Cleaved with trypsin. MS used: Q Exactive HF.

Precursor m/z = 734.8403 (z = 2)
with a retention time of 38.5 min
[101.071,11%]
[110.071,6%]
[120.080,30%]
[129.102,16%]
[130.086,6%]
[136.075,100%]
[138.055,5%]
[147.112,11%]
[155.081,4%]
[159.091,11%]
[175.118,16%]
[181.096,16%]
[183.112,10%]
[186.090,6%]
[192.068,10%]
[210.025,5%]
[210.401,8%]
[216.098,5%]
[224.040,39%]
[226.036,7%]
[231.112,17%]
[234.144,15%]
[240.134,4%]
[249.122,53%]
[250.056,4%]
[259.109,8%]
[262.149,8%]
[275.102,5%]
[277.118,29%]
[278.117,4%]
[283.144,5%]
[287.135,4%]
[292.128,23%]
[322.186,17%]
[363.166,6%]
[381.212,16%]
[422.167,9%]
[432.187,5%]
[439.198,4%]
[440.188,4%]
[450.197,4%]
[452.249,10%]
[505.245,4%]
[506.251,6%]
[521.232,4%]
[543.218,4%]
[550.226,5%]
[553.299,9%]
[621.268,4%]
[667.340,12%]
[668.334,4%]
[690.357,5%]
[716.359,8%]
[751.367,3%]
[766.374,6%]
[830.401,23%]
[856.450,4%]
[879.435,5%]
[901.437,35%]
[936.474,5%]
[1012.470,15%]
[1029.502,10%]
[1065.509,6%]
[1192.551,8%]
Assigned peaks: {"147.112": "y1 +K", "234.144": "y2 +S", "381.212": "y3 +F", "452.249": "y4 +A", "553.299": "y5 +T", "667.340": "y6 +N", "830.401": "y7 +Y", "901.437": "y8 +A", "1029.502": "y9 +Q", "1192.551": "y10 +Y", "277.118": "b2 +EF", "129.102": "y1-H2O", "130.086": "y1-NH3", "1012.470": "y9-NH3", "506.251": "y9-H2O++", "259.109": "b2-H2O", "422.167": "b3-H2O", "550.226": "b4-H2O", "621.268": "b5-H2O", "249.122": "a2", "216.098": "int NT", "287.135": "int NTA", "292.128": "int YQ", "363.166": "int YQA", "439.198": "int FYQ", "450.197": "int AYNT", "101.071": "Q immonium", "120.080": "F immonium", "136.075": "Y immonium"}
Interpretation: EFYQAYNTAFSK, probability 99%
PTMs: none; Molecular formula: C69H93N15O21; Theoretical neutral mass: 1467.6670 Da; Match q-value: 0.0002; Measured neutral mass: 1467.666 Da; Residues whose order the peaks leave open: E1-F2